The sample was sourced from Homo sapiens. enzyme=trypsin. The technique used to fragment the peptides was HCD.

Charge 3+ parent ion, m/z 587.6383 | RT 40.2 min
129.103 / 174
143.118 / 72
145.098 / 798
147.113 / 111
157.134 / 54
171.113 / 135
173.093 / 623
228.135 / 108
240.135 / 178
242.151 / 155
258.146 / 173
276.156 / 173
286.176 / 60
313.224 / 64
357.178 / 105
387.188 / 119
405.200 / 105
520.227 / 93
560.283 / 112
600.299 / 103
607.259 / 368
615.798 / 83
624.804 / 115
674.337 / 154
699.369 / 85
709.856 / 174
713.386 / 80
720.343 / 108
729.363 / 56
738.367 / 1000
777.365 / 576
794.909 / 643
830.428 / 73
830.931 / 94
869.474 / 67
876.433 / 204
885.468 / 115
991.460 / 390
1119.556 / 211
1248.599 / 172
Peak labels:
- 129.103: y_1-H2O
- 143.118: IG-CO internal
- 145.098: a_2
- 147.113: y_1
- 171.113: IG internal
- 173.093: b_2
- 228.135: GAV internal
- 242.151: AIG internal
- 258.146: y_2-H2O
- 276.156: y_2
- 286.176: b_3
- 357.178: GAVE internal
- 387.188: y_3-H2O
- 405.200: y_3
- 520.227: y_4
- 560.283: y_10^2+
- 607.259: y_5
- 615.798: y_11-H2O^2+
- 624.804: y_11^2+
- 674.337: y_12^2+
- 709.856: y_13^2+
- 720.343: y_6
- 729.363: y_14-H2O^2+
- 738.367: y_14^2+
- 777.365: y_7
- 794.909: y_15^2+
- 830.428: y_16^2+
- 830.931: y_16^2+ isotope
- 876.433: y_8
- 885.468: b_9
- 991.460: y_9
- 1119.556: y_10
- 1248.599: y_11
First choice: TAIGAVEKDVGLSDEEK - high
Elemental formula: C74H125N19O30
Precursor mass error: +5.2 ppm
Intensity explained: 92%
Bond coverage: 16 of 16
Protein: Transmembrane and coiled-coil domain-containing protein 3 (TMCO3, Q6UWJ1)
Residues: 73-89
Species: Homo sapiens
Measured neutral mass: 1759.893 Da